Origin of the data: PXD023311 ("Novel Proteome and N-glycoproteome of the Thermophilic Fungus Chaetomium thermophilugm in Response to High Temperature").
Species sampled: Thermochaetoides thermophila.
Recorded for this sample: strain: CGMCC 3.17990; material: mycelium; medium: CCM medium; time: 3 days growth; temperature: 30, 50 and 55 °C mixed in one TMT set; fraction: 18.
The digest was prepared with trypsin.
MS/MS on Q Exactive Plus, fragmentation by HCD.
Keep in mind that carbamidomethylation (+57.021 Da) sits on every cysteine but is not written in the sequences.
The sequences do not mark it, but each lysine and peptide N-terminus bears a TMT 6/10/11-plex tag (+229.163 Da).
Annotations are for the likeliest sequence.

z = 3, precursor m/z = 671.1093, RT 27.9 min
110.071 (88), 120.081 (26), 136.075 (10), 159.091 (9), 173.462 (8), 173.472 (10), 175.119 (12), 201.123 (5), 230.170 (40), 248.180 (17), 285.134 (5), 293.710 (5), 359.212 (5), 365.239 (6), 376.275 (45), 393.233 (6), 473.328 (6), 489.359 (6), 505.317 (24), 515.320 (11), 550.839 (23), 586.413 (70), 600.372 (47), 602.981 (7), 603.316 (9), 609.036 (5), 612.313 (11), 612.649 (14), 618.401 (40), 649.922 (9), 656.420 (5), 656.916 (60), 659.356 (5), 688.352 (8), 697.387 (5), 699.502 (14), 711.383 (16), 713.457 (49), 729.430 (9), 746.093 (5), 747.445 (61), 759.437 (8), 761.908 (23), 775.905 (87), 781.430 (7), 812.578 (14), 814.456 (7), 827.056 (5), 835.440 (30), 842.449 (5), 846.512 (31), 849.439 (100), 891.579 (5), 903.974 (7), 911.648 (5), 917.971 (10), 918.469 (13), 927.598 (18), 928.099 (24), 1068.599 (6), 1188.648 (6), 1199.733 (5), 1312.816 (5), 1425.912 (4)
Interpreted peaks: 376.275: y1 +K, 489.359: y2 +I, 586.413: y3 +P, 293.710: y3^2+, 699.502: y4 +L, 812.578: y5 +L, 911.648: y6 +V, 827.056: y11^2+, 359.212: b1 +E, 515.320: b5^2+, 550.839: b6^2+ +A, 1199.733: b7 +V, 600.372: b7^2+, 1312.816: b8 +L, 656.916: b8^2+, 1425.912: b9 +L, 713.457: b9^2+, 230.170: whole tag
Proposed peptide: EALKEAVLLPIK
How sure: 0.99
Modifications: only the fixed ones; Elemental formula: C86[13C]12H170N17[15N]3O23; Calculated monoisotopic mass: 2010.3061 Da; Matched intensity: 33%; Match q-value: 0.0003; Species: Chaetomium thermophilum; Measured neutral mass: 2010.306 Da; Residues the ladder does not order: A2-E5